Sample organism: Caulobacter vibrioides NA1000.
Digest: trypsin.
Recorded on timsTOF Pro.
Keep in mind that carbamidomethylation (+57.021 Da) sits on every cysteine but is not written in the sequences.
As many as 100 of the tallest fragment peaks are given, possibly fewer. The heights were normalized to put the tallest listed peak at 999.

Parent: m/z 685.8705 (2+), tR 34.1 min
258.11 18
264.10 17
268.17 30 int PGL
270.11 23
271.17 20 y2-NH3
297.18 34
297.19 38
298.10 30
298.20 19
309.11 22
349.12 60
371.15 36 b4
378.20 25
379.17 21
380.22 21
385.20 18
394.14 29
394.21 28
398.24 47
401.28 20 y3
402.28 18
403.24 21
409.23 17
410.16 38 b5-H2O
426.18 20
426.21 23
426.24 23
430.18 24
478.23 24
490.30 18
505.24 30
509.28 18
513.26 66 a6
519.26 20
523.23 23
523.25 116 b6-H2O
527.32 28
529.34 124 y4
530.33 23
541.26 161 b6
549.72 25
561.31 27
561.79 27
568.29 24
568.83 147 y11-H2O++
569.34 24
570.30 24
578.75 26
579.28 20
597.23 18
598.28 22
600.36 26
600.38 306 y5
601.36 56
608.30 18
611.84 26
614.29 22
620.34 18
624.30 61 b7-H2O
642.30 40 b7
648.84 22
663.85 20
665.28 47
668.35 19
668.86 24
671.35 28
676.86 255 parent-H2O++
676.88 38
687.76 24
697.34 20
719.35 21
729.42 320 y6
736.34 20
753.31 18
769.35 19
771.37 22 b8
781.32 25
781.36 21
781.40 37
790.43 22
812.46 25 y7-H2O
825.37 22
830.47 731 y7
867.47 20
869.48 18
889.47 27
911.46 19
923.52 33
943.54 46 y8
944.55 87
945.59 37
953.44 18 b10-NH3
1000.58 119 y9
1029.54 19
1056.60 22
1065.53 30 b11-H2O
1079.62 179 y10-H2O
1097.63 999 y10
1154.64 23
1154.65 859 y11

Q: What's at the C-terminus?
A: The residue is arginine (R).

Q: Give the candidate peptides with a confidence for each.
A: DTGPGLTEAQIIR
ID confidence: very strong